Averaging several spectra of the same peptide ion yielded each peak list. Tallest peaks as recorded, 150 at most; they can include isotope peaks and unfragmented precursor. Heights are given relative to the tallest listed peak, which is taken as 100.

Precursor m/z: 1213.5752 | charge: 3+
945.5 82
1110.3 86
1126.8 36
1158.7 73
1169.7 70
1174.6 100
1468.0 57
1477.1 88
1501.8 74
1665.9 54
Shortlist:
1. EKKPSNINGNIS(+79.97)PVSELSYVDQDVQDIDLDNL (very weak, 35%)
2. EKKPSNINGNISPVS(+79.97)ELSYVDQDVQDIDLDNL (very weak, 5%)
3. EKKPS(+79.97)NINGNISPVSELSYVDQDVQDIDLDNL (very weak, 5%)
4. EKKPSNINGNISPVSELS(+79.97)YVDQDVQDIDLDNL (very weak, 5%)
The site of the modification is ambiguous.
Annotated peaks (first sequence): 945.5 y8; 1110.3 b20-H2O++; 1477.1 b27-H3PO4++; 1501.8 y13

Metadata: The sample was prepared from Plasmodium falciparum. The fragments were produced by CID. Low-resolution MS/MS; allow 0.5 m/z on fragment masses.